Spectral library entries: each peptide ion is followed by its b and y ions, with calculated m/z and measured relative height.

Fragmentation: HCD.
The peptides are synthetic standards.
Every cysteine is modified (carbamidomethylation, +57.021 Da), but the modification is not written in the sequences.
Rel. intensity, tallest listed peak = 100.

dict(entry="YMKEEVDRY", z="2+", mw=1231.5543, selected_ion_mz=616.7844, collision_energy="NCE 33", peakList=[
    (810.3629,100,"y6"),
    (938.4578,81,"y7"),
    (469.7325,57,"y7²⁺"),
    (681.3203,40,"y5"),
    (535.2527,30,"y8²⁺"),
    (552.2776,17,"y4"),
    (338.1823,16,"y2"),
    (1069.4983,16,"y8"),
    (453.2092,6,"y3"),
    (182.0812,5,"y1"),
    (295.1111,5,"b2"),
    (526.2475,5,"b8²⁺")
])

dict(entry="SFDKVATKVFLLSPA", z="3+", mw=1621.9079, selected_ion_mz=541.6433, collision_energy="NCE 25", peakList=[
    (187.1077,100,"y2"),
    (274.1397,15,"y3"),
    (718.9110,15,"b13²⁺"),
    (648.3351,6,"b6"),
    (675.3950,5,"b12²⁺"),
    (235.1077,4,"b2"),
    (577.2980,4,"b5"),
    (618.8530,4,"b11²⁺"),
    (749.3828,4,"b7"),
    (350.1347,2,"b3"),
    (478.2296,2,"b4"),
    (562.3110,1,"b10²⁺")
])

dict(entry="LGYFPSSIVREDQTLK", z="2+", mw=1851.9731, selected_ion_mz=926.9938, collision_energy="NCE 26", peakList=[
    (686.8752,100,"y12²⁺"),
    (1372.7430,100,"y12"),
    (334.1761,67,"b3"),
    (760.4094,67,"y13²⁺"),
    (489.3031,33,"y4")
])

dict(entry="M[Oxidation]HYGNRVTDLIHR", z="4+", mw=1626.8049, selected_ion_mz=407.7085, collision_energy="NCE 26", peakList=[
    (312.1779,100,"y2"),
    (545.7404,92,"b9²⁺"),
    (425.2619,33,"y3"),
    (494.2638,26,"y12³⁺"),
    (175.1190,22,"y1"),
    (602.2824,22,"b10²⁺"),
    (590.8309,18,"y10²⁺"),
    (448.5775,17,"y11³⁺"),
    (156.5926,15,"y2²⁺"),
    (269.6766,14,"y4²⁺"),
    (285.1016,12,"b2"),
    (562.3202,11,"y9²⁺"),
    (213.1346,8,"y3²⁺"),
    (672.3625,8,"y11²⁺"),
    (394.2230,6,"y10³⁺"),
    (437.7031,4,"b7²⁺"),
    (448.1649,4,"b3"),
    (488.2269,4,"b8²⁺"),
    (388.1689,3,"b6²⁺"),
    (653.3729,3,"y5"),
    (1090.4735,3,"b9"),
    (377.7140,2,"y6²⁺"),
    (754.4206,1,"y6")
])

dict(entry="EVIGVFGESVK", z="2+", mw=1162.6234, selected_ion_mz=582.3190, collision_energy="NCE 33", peakList=[
    (822.4356,100,"y8"),
    (666.3457,78,"y6"),
    (935.5197,51,"y9"),
    (229.1183,39,"b2"),
    (519.2773,28,"y5"),
    (765.4141,19,"y7"),
    (333.2133,14,"y3"),
    (147.1128,6,"y1"),
    (399.2238,6,"b4"),
    (462.2558,5,"y4"),
    (246.1812,4,"y2"),
    (342.2024,2,"b3"),
    (333.6765,1,"y6²⁺"),
    (383.2107,1,"y7²⁺"),
    (468.2635,1,"y9²⁺")
])

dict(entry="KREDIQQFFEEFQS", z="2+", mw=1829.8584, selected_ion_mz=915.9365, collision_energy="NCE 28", peakList=[
    (725.8517,100,"b11²⁺"),
    (863.4152,97,"b13²⁺"),
    (799.3859,62,"b12²⁺"),
    (898.4741,44,"b7"),
    (234.1084,43,"y2"),
    (1045.5425,39,"b8"),
    (661.3304,37,"b10²⁺"),
    (770.4155,36,"b6"),
    (381.1768,25,"y3"),
    (1192.6110,25,"b9"),
    (529.2729,23,"b4"),
    (642.3569,22,"b5"),
    (1321.6536,18,"b10"),
    (1450.6962,16,"b11"),
    (596.8091,15,"b9²⁺"),
    (523.2749,12,"b8²⁺"),
    (786.3304,6,"y6"),
    (510.2195,5,"y4"),
    (639.2620,5,"y5"),
    (285.2033,4,"b2"),
    (449.7407,3,"b7²⁺"),
    (933.3989,3,"y7"),
    (1061.4574,3,"y8"),
    (1597.7645,3,"b12"),
    (414.2459,2,"b3"),
    (106.0499,1,"y1")
])

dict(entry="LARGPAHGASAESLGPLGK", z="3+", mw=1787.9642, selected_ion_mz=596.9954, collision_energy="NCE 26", peakList=[
    (416.2328,100,"b9²⁺"),
    (352.2036,80,"b7²⁺"),
    (380.7143,80,"b8²⁺"),
    (459.7488,60,"b10²⁺"),
    (559.7887,60,"b12²⁺"),
    (688.3575,60,"b15²⁺"),
    (958.5204,60,"y10"),
    (1086.5790,60,"y12"),
    (471.2926,40,"y5"),
    (566.3409,40,"b6"),
    (603.3047,40,"b13²⁺"),
    (671.4086,40,"y7"),
    (800.4512,40,"y8"),
    (204.1343,20,"y2"),
    (495.2674,20,"b11²⁺"),
    (793.4259,20,"b17²⁺"),
    (871.4883,20,"y9"),
    (1029.5575,20,"y11")
])

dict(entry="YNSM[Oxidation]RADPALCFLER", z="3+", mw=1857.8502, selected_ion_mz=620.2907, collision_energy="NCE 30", peakList=[
    (724.3447,100,"y5"),
    (837.4287,60,"y6"),
    (564.3140,45,"y4"),
    (791.3793,43,"y13²⁺"),
    (854.3461,41,"b7"),
    (1005.5186,36,"y8"),
    (848.4007,33,"y14²⁺"),
    (1022.4360,27,"b9"),
    (417.2456,20,"y3"),
    (511.7216,20,"b9²⁺"),
    (908.4658,19,"y7"),
    (278.1135,17,"b2"),
    (175.1190,16,"y1"),
    (427.6767,16,"b7²⁺"),
    (1135.5200,11,"b10"),
    (304.1616,10,"y2"),
    (476.2031,9,"b8²⁺"),
    (747.8632,9,"y12²⁺"),
    (362.6760,8,"y5²⁺"),
    (568.2637,6,"b10²⁺"),
    (648.2790,3,"b11²⁺"),
    (419.2180,2,"y6²⁺"),
    (739.3192,2,"b6")
])

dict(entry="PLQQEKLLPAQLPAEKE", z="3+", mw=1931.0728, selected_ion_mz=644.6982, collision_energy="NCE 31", peakList=[
    (573.2878,100,"y5"),
    (491.7638,69,"y9²⁺"),
    (982.5204,44,"y9"),
    (419.2451,34,"b7²⁺"),
    (211.1441,29,"b2"),
    (276.1554,29,"y2"),
    (475.7871,24,"b8²⁺"),
    (950.5670,23,"b8"),
    (339.2027,22,"b3"),
    (623.8613,18,"b11²⁺"),
    (686.3719,18,"y6"),
    (837.4828,17,"b7"),
    (287.1476,15,"y5²⁺"),
    (596.3038,14,"b5"),
    (467.2613,12,"b4"),
    (724.3988,12,"b6"),
    (148.0604,11,"y1"),
    (885.4677,10,"y8"),
    (680.4034,9,"b12²⁺"),
    (405.1980,8,"y3"),
    (814.4305,8,"y7"),
    (559.8320,6,"b10²⁺"),
    (861.4753,6,"y15²⁺"),
    (548.3058,5,"y10²⁺"),
    (918.0173,5,"y16²⁺"),
    (362.7030,4,"b6²⁺"),
    (476.2351,4,"y4"),
    (1095.6045,4,"y10"),
    (343.6896,3,"y6²⁺"),
    (524.3135,3,"b9²⁺"),
    (1246.7155,3,"b11"),
    (1118.6569,2,"b10"),
    (1208.6885,2,"y11"),
    (1359.7994,2,"b12"),
    (407.7189,1,"y7²⁺"),
    (668.8954,1,"y12²⁺"),
    (733.4167,1,"y13²⁺"),
    (828.9696,1,"b15²⁺")
])

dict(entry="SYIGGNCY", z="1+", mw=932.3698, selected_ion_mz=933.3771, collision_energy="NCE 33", peakList=[
    (342.1118,100,"y2"),
    (251.1026,75,"b2"),
    (683.2817,16,"y6"),
    (456.1548,11,"y3"),
    (364.1867,10,"b3"),
    (570.1977,10,"y5"),
    (752.3032,8,"b7"),
    (478.2296,6,"b5"),
    (513.1762,6,"y4"),
    (421.2082,5,"b4"),
    (592.2725,5,"b6"),
    (182.0812,4,"y1")
])

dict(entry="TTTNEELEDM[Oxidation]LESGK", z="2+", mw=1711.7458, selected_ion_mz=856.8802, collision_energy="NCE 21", peakList=[
    (755.8325,100,"y13²⁺"),
    (924.3979,88,"y8"),
    (291.1663,86,"y3"),
    (1037.4819,76,"y9"),
    (795.3553,66,"y7"),
    (1166.5245,66,"y10"),
    (547.2358,37,"b5"),
    (420.2089,36,"y4"),
    (1295.5671,30,"y11"),
    (676.2784,28,"b6"),
    (204.1343,26,"y2"),
    (1409.6101,26,"y12"),
    (203.1026,25,"b2"),
    (1422.5941,24,"b12"),
    (1510.6577,22,"y13"),
    (789.3625,21,"b7"),
    (533.2930,16,"y5"),
    (680.3284,16,"y6"),
    (918.4051,16,"b8"),
    (418.1932,13,"b4"),
    (806.3563,12,"y14²⁺"),
    (705.3087,11,"y12²⁺"),
    (1293.5515,11,"b11"),
    (1033.4320,9,"b9"),
    (1180.4674,9,"b10"),
    (147.1128,7,"y1"),
    (1509.6261,7,"b13"),
    (304.1503,4,"b3"),
    (648.2872,4,"y11²⁺"),
    (519.2446,3,"y9²⁺")
])

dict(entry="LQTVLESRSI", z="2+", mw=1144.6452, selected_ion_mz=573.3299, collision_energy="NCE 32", peakList=[
    (904.5098,100,"y8"),
    (704.3937,56,"y6"),
    (242.1499,40,"b2"),
    (591.3097,30,"y5"),
    (803.4622,29,"y7"),
    (462.2671,24,"y4"),
    (343.1976,14,"b3"),
    (507.7826,10,"b9²⁺"),
    (132.1019,3,"y1"),
    (1032.5684,3,"y9"),
    (375.2350,2,"y3"),
    (219.1339,1,"y2"),
    (352.7005,1,"y6²⁺"),
    (442.2660,1,"b4"),
    (1014.5579,1,"b9")
])

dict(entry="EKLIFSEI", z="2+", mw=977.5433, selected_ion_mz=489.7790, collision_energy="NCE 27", peakList=[
    (132.1019,100,"y1"),
    (847.4560,58,"b7"),
    (484.3130,36,"b4"),
    (631.3813,32,"b5"),
    (718.4134,22,"b6"),
    (371.2289,14,"b3"),
    (258.1448,8,"b2"),
    (348.1765,8,"y3"),
    (495.2449,6,"y4"),
    (261.1445,5,"y2")
])

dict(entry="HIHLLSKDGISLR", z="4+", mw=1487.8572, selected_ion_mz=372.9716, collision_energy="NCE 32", peakList=[
    (375.2350,100,"y3"),
    (251.1503,36,"b2"),
    (660.3675,34,"y6"),
    (388.2092,31,"b3"),
    (545.3406,31,"y5"),
    (175.1190,29,"y1"),
    (501.2932,15,"b4"),
    (288.2030,14,"y2"),
    (194.6082,13,"b3²⁺"),
    (438.2509,12,"y8²⁺"),
    (394.7349,8,"y7²⁺"),
    (875.4945,8,"y8"),
    (488.3191,7,"y4"),
    (494.7929,6,"y9²⁺"),
    (614.3773,4,"b5"),
    (788.4625,4,"y7"),
    (351.2083,3,"b6²⁺"),
    (188.1212,2,"y3²⁺"),
    (307.6923,2,"b5²⁺"),
    (315.5153,2,"b8³⁺"),
    (334.5224,2,"b9³⁺"),
    (551.3350,2,"y10²⁺"),
    (413.5787,1,"y11³⁺"),
    (472.7693,1,"b8²⁺"),
    (701.4093,1,"b6")
])